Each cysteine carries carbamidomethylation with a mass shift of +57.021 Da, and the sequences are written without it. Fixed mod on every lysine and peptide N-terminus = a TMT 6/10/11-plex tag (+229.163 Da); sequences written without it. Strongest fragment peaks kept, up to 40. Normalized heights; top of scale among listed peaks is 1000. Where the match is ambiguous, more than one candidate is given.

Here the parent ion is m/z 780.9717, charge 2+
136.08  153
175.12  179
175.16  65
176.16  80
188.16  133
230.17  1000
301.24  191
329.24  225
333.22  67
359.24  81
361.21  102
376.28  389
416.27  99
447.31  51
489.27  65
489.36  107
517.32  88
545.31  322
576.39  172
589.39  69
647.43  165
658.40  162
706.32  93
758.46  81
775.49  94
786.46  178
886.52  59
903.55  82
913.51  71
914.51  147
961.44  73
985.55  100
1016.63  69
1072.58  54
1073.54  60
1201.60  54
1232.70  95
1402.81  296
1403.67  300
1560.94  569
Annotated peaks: y1 = 376.28, y2 = 489.36, y3 = 576.39, y4 = 647.43, y5 = 775.49, y6 = 903.55, y7 = 1016.63, y9 = 1232.70, b1 = 329.24, b2 = 416.27, b3 = 545.31, b4 = 658.40, b5 = 786.46, b6 = 914.51, b7 = 985.55, b8 = 1072.58, y5-NH3 = 758.46, y6-NH3 = 886.52, a1 = 301.24, a3 = 517.32, precursor = 1560.94, intact tag = 230.17
Assignment: VSELQQASLK
Confidence in the match: 99%
Also possible: none found
PTMs: only the fixed ones
Elemental formula: C63[13C]8H123N15[15N]2O21
Precursor error: -0.0 ppm
Bonds covered: 9 of 9
Order taken from the database: none

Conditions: Sample details: organism: Eulimnogammarus verrucosus; material: whole body; mixed conditions: heat shock (24.6 °C, 24 h), control 6 °C before and after exposition, pooled reference. The peptides result from digestion with trypsin. Instrument of acquisition: Q Exactive. Where isotope peaks gave a fragment's charge, it was converted to its singly charged m/z.